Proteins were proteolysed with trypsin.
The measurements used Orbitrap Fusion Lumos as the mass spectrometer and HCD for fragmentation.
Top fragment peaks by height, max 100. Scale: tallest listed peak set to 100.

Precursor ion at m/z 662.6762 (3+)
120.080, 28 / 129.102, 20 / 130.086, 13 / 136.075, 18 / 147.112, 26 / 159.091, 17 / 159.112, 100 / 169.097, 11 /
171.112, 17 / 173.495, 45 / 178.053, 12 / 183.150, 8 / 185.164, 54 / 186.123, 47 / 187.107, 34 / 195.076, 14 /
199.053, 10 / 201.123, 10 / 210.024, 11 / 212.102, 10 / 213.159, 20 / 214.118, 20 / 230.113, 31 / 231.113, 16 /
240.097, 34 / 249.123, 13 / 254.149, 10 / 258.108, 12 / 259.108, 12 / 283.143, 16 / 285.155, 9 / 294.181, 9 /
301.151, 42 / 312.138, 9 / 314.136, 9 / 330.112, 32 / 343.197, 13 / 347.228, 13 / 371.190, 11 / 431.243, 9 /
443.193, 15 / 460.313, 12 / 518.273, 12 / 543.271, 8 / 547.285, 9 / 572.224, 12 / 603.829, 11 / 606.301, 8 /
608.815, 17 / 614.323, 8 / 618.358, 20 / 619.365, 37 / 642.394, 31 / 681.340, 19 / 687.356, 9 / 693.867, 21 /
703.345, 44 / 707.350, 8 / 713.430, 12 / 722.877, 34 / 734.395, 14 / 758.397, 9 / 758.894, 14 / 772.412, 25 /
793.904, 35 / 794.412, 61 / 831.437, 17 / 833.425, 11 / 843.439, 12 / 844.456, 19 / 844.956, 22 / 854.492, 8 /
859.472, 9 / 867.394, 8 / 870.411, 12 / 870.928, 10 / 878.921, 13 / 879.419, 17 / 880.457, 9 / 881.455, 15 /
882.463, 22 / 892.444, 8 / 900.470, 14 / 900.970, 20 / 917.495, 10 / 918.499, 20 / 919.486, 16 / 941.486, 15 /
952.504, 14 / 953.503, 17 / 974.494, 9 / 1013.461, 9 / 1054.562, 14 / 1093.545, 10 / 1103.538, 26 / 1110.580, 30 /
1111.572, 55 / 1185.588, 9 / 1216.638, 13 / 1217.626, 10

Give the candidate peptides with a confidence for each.
SVNVAEGLIEDHFDITVK [firm, 99%]

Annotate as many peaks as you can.
120.080 is imm F | 129.102 is y1-H2O+ | 130.086 is y1-NH3+ | 147.112 is y1+ | 159.112 is a2+ | 169.097 is b2-H2O+ | 187.107 is b2+ | 240.097 is internal AEG-H2O | 258.108 is internal AEG | 283.143 is b3-H2O+ | 285.155 is internal NVA | 301.151 is b3+ | 347.228 is y3+ | 371.190 is internal AEGL | 460.313 is y4+ | 543.271 is y9-H2O++ | 608.815 is y10++ | 693.867 is y12++ | 758.397 is y13++ | 758.894 is y13++ isotope | 793.904 is y14++ | 794.412 is y14++ isotope | 843.439 is y15++ | 859.472 is y7+ | 870.928 is b16++ | 900.470 is y16++ | 900.970 is y16++ isotope | 941.486 is y17-NH3++ | 974.494 is y8+ | 1103.538 is y9+ | 1216.638 is y10+

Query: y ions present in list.
y1, y3, y4, y7, y8, y9, y10, y12, y13, y14, y15 and y16.

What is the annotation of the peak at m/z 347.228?
It is y3+ at m/z 347.228: the last 3 residues (TVK), charge 1+.

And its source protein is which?
Endoplasmic reticulum aminopeptidase 1 (Erap1, Q9EQH2), residues 213 to 230; the same sequence is also encoded elsewhere (other genes: 1).

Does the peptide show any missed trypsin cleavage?
No.